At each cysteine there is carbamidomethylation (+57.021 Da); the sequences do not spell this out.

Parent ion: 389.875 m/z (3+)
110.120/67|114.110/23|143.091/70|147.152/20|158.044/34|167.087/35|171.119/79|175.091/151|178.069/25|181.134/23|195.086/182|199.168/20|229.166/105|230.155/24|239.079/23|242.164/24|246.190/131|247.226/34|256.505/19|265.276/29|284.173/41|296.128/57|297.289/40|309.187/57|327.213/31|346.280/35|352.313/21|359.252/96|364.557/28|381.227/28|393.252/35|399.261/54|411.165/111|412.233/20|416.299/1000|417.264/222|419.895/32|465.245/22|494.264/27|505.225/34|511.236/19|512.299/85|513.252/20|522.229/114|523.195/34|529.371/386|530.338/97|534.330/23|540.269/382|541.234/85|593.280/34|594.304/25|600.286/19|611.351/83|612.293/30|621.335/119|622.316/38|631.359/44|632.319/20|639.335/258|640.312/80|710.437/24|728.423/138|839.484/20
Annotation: 195.09 = b2, 411.17 = b4
Candidates:
#1 GHTDEVLGLAR (prob. 0.60)

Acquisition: Sample details: run type: standard. The fragments were produced by HCD. Material: synthetic peptides.